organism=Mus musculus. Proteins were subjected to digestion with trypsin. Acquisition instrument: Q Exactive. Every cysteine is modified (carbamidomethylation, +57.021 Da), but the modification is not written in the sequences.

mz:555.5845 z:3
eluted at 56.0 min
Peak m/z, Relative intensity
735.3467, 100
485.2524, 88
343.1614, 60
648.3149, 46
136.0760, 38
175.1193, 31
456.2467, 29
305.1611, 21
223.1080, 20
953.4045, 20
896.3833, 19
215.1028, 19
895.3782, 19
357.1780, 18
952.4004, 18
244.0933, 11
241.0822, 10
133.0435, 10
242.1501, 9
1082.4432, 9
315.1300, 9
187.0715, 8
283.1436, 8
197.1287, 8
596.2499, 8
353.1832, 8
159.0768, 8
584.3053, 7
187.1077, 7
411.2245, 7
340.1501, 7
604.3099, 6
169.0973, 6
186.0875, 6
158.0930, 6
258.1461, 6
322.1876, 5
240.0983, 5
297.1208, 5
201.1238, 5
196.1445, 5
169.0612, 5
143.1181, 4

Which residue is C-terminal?
Arginine [R].

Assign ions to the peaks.
735.3467 y5
485.2524 y3
343.1614 b3
648.3149 y4
136.0760 Imm-Y
175.1193 y1
456.2467 b4
305.1611 y2-NH3
953.4045 y7 M+1
896.3833 y6 M+1
215.1028 b2
895.3782 y6
357.1780 int DQL
952.4004 y7
244.0933 int DQ
133.0435 Imm-C(cam)
242.1501 int QL
315.1300 int QEG
187.0715 int EG
596.2499 y9-H2O++
159.0768 int EG-CO
584.3053 b5
187.1077 a2
158.0930 y1-NH3
322.1876 y2
297.1208 int QEG-H2O
169.0612 int EG-H2O

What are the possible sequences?
VDQLQEGCSYYFR
Probability correct: 0.99

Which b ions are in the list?
b2, b3, b4 and b5.